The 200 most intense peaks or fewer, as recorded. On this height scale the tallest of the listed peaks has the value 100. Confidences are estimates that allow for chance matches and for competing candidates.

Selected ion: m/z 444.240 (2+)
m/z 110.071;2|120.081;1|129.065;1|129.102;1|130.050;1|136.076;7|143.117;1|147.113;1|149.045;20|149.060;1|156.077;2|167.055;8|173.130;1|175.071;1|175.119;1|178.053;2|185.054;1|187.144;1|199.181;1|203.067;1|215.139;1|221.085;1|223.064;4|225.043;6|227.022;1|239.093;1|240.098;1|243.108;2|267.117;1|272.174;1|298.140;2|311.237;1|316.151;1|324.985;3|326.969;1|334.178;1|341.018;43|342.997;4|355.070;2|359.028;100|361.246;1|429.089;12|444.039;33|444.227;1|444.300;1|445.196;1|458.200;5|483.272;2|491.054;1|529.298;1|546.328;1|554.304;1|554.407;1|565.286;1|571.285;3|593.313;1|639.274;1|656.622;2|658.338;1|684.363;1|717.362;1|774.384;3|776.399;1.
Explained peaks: imm(Y) (136.076), a2 (143.117), y1 (175.119), y2 (272.174), b3 (334.178), y4 (483.272), y5 (554.304), y6 (717.362), y7 (774.384)
Assignment: IGYAPNPR 70%
Measured neutral mass: 886.465 Da

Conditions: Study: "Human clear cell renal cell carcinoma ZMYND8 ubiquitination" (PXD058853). Origin (species): Homo sapiens. Conditions of this sample: strain: HEK293T; material: cell lysate immunoprecipitate; genotype: overexpression of tagged ZMYND8, ubiquitin and SPOP. The digesting enzyme was trypsin. Note that the instrument was LTQ Orbitrap Elite. Processing: isotope clusters collapsed and converted to charge 1; other peaks left as measured.